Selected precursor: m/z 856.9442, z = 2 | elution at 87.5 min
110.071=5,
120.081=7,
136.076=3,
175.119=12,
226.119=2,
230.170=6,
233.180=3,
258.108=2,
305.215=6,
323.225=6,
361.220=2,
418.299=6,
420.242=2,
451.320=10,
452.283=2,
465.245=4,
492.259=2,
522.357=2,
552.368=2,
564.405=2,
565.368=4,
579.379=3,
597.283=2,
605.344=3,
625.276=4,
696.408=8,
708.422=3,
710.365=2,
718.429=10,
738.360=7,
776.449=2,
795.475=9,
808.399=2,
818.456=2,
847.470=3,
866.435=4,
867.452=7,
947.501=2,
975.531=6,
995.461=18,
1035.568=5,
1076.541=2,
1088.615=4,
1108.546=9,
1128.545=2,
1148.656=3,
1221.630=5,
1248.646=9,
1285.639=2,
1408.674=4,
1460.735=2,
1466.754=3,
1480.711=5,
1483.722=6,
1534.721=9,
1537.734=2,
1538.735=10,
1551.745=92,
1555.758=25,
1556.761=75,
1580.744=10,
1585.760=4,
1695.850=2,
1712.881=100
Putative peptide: [+304.2071]-C[+57.0215]C[+57.0215]IQELLMSVR, almost certain
Modifications: a TMTpro tag on the N-terminus, carbamidomethylation on C1 and carbamidomethylation on C2 | Calculated mass: 1711.8744 Da | Share of listed intensity explained: 36% | Backbone bonds with an ion: 9 of 10 | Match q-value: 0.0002 | Protein match: Dedicator of cytokinesis protein 4 (Dock4, A0A8I5ZNR8) | Position in protein: 733-743 | Residues whose order the peaks leave open: S9-V10
Peak identities: 175.119 [y(1)], 361.220 [y(3)], 492.259 [y(4)], 605.344 [y(5)], 718.429 [y(6)], 847.470 [y(7)], 975.531 [y(8)], 1088.615 [y(9)], 1248.646 [y(10)], 465.245 [b(1)], 625.276 [b(2)], 738.360 [b(3)], 995.461 [b(5)], 1108.546 [b(6)], 1221.630 [b(7)], 597.283 [a(2)], 710.365 [a(3)], 1712.881 [precursor], 305.215 [whole tag]

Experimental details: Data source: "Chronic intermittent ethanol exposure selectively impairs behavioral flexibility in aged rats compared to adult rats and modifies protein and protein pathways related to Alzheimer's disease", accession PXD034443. In terms of species, the sample is from Rattus norvegicus. Sample details: material: hippocampus; time: young adult (8 weeks old at start); tmt mix: ethanol gavage and water gavage rats; fraction: 14. Cleavage enzyme: trypsin. These spectra were measured on Q Exactive HF.